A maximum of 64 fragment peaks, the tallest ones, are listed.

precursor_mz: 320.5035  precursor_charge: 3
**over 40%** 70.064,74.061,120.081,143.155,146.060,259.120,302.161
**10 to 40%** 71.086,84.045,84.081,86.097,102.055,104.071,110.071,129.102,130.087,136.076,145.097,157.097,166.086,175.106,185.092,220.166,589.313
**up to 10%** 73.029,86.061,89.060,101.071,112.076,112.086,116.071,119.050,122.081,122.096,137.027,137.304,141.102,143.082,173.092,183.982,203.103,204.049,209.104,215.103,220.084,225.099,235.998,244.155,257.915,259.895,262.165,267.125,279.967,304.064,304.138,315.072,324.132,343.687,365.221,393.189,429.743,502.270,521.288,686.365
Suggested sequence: TTAPSHAKF (confidence 99%)
Mods: none
Precursor error: +1.5 ppm
Matched intensity: 32%
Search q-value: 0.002
Observed mass: 958.489 Da
Order taken from the database: S5-H6, A7-K8
Peak identities: 70.064 immonium P | 74.061 a1+ | 84.081 immonium K-NH3 | 110.071 immonium H | 120.081 immonium F | 166.086 y1+ | 175.106 a2+ | 185.092 b2-H2O+ | 203.103 b2+ | 343.687 y6++ | 365.221 y3+ | 393.189 int. APSH | 521.288 int. PSHAK | 589.313 y5+ | 686.365 y6+

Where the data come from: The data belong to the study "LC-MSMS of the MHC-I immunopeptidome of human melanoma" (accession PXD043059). Sample source (organism): Homo sapiens. No protease digestion was performed before the peptides were measured. The measurements were made on orbitrap.